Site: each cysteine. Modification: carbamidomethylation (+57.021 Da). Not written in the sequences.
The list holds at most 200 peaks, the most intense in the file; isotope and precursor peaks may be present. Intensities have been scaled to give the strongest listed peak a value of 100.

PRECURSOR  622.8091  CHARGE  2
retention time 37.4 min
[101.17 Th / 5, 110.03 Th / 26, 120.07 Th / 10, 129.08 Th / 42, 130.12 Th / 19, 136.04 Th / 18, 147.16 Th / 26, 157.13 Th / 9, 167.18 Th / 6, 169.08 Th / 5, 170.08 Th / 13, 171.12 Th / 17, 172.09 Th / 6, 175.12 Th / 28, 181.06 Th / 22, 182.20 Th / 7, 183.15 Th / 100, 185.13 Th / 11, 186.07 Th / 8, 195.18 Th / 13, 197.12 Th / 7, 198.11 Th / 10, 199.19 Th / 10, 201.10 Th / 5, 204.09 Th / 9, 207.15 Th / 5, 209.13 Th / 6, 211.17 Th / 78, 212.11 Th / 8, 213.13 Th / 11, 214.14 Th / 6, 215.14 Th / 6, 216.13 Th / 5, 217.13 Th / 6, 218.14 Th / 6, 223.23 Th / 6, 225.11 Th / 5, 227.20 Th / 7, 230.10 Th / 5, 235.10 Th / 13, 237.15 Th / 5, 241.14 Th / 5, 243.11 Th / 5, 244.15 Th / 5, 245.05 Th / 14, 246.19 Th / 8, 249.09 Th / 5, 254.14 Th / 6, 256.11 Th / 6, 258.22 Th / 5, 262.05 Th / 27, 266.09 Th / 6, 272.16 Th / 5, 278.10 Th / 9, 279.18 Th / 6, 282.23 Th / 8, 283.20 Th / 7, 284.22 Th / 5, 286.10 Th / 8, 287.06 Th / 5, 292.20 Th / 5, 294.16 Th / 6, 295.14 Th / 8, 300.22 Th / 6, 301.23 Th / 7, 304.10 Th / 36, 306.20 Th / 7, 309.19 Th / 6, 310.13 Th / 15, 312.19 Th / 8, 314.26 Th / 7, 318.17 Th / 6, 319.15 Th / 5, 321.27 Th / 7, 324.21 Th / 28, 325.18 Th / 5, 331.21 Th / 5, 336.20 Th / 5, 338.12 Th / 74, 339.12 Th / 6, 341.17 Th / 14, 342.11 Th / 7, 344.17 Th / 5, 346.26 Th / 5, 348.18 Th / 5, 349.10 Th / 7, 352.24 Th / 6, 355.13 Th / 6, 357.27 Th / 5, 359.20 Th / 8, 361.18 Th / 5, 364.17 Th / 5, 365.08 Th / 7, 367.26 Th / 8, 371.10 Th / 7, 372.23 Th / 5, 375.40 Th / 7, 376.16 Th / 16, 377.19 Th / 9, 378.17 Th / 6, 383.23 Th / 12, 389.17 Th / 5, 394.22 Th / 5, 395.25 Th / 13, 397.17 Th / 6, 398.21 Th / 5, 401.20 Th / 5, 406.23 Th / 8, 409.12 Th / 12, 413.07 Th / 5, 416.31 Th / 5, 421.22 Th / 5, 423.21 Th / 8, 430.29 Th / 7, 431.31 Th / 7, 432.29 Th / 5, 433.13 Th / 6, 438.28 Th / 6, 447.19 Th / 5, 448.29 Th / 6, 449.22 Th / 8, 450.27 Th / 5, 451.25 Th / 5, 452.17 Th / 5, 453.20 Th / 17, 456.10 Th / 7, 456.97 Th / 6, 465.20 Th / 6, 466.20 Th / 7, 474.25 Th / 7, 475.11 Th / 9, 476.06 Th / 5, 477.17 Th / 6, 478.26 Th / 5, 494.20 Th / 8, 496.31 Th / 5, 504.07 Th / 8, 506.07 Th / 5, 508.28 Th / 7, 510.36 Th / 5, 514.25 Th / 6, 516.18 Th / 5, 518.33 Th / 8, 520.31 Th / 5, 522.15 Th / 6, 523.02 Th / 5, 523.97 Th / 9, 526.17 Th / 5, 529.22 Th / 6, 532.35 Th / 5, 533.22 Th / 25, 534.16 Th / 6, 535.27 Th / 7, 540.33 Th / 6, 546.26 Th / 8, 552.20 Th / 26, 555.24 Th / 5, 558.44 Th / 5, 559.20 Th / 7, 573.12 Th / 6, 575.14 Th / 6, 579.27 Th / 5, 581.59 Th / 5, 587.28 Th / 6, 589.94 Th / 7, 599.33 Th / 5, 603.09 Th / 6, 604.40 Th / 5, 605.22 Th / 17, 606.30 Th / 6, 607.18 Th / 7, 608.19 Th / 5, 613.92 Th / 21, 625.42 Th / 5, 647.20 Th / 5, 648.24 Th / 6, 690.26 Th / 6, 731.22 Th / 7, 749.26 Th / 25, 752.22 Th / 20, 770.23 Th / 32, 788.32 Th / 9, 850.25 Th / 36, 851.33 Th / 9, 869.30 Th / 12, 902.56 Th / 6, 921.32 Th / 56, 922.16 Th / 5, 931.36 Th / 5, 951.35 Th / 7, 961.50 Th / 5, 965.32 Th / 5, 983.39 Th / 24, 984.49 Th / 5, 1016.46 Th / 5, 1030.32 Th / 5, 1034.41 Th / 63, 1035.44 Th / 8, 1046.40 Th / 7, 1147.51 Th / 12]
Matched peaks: y1 = 175.12; y2 = 304.10; y4 = 533.22; y5 = 648.24; y6 = 749.26; y7 = 850.25; y8 = 921.32; y9 = 1034.41; y10 = 1147.51; b2 = 211.17; b3 = 324.21; b4 = 395.25; b5 = 496.31; y1-H2O = 157.13; y4-NH3 = 516.18; y6-H2O = 731.22; y9-H2O = 1016.46; b3-H2O = 306.20; b6-H2O = 579.27; a2 = 183.15; a4 = 367.26; p-H2O++ = 613.92; y4 isotope = 534.16; y7 isotope = 851.33; y8 isotope = 922.16; y9 isotope = 1035.44
Possible identities: {"PLLATTDNDER": 0.99}
Modifications: none; Share of listed intensity explained: 29%; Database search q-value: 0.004; Protein's organism: Salmonella phage; Stretches of unproven order: N8-D9

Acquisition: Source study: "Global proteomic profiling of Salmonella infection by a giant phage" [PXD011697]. Source organism: Salmonella phage SPN3US. Conditions of this sample: material: cells; medium: M9CA medium with glucose. Enzyme: trypsin. The mass spectrometer was Orbitrap Fusion Lumos. Fragment tolerance: 0.5 m/z.